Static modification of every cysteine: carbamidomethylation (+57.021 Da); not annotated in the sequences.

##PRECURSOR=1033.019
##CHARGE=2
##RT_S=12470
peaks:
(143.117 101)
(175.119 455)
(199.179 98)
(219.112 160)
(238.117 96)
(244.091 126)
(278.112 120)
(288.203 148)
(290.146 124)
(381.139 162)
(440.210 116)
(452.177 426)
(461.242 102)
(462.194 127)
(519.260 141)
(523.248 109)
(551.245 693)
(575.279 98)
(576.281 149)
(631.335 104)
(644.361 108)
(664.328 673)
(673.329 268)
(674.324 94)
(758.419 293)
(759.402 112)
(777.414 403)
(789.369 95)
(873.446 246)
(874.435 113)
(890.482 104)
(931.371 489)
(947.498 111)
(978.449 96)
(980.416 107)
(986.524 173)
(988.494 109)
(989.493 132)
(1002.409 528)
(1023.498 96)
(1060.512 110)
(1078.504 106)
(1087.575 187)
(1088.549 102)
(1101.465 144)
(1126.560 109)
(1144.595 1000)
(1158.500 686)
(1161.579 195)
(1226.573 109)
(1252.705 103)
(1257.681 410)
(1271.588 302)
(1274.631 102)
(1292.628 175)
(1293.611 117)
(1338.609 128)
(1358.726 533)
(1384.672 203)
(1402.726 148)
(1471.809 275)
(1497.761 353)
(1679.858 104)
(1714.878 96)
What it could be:
#1 QPGDAVLLLGVAPDEQGDDR, fairly confident
Modifications: none
Chemical formula: C87H141N25O33
Calculated monoisotopic mass: 2064.0124 Da
Share of listed intensity explained: 43%
Cleavages seen: 10 of 19
Observed mass: 2064.023 Da
Peaks accounted for:
- 175.119: y1
- 290.146: y2
- 462.194: y4
- 931.371: y8
- 1002.409: y9
- 1101.465: y10
- 551.245: y10(2+)
- 1158.500: y11
- 1271.588: y12
- 1384.672: y13
- 1497.761: y14
- 381.139: b4-NH3
- 452.177: b5-NH3
- 664.328: b7-NH3
- 777.414: b8-NH3
- 244.091: int. GDA

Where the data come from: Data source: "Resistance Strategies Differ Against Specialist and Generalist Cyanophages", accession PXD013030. Digestion: trypsin. Spectra were recorded on Q Exactive using HCD fragmentation.